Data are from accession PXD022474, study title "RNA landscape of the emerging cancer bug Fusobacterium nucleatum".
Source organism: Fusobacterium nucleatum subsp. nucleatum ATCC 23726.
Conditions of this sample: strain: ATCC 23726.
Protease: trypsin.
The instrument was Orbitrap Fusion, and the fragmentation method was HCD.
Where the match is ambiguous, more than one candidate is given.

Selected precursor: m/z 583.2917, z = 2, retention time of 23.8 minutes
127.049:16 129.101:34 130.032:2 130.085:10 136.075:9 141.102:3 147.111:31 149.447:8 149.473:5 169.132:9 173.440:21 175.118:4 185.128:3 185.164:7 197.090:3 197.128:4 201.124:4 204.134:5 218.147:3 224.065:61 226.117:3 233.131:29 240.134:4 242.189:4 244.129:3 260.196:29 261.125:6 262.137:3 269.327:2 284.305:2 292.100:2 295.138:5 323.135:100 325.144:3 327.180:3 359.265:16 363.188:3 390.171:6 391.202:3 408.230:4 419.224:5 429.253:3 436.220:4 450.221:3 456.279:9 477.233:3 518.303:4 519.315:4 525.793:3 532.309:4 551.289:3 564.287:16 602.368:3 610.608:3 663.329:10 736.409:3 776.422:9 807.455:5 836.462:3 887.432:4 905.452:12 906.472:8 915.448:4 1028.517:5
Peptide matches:
1. M[+15.9949]IELVNSTDK 99%
Modified residues: oxidation on M1
Monoisotopic mass: 1164.5696 Da
Error: -0.7 ppm
Matched intensity: 28%
Backbone bonds with an ion: 7 of 9
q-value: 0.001
Source protein: Small ribosomal subunit protein uS10 (rpsJ, Q8RIF4)
Protein's organism: Fusobacterium nucleatum
Neutral mass: 1164.569 Da
Order not fixed by the main ion series: M1-I2, V5-N6
Explained peaks:
129.101: y1-H2O+
130.085: y1-NH3+
147.111: y1+
197.128: b2-CH4SO+
233.131: a2+
244.129: y2-H2O+
261.125: b2+
262.137: y2+
363.188: y3+
390.171: b3+
450.221: y4+
551.289: prec-CH4SO++
663.329: y6+
776.422: y7+
887.432: b8-NH3+
905.452: y8+